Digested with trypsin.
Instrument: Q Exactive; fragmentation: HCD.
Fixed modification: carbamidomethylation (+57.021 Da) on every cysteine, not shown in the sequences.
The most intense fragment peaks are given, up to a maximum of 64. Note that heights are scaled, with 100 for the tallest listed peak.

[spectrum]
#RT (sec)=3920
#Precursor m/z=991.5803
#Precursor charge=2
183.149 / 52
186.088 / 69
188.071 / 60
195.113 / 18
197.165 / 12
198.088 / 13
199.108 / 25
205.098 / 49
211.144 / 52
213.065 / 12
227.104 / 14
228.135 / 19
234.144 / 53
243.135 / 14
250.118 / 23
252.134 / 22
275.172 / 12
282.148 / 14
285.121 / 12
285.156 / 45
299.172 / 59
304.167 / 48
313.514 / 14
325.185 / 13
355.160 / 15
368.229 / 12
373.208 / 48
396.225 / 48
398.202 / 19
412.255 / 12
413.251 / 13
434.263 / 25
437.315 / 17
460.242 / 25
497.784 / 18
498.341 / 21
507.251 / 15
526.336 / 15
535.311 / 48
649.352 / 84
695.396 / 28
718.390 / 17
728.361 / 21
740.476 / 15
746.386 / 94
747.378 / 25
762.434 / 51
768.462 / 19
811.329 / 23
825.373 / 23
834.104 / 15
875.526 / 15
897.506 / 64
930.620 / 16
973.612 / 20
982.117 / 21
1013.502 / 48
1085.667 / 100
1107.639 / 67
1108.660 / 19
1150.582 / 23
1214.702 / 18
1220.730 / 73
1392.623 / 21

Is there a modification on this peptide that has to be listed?
No.

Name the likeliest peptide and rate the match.
KVGQILEEPLLINTSLSK - high, 99%

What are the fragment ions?
234.144 = y2, 434.263 = y4, 535.311 = y5, 649.352 = y6, 762.434 = y7, 875.526 = y8, 1085.667 = y10, 1214.702 = y11, 413.251 = b4, 526.336 = b5, 768.462 = b7, 897.506 = b8, 497.784 = b9++, 1107.639 = b10, 1220.730 = b11, 211.144 = b2-NH3, 396.225 = b4-NH3, 498.341 = a5, 285.156 = internal-VGQ, 299.172 = internal-GQI, 412.255 = internal-GQIL, 437.315 = internal-PLLI

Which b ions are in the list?
b4, b5, b7, b8, b9, b10 and b11.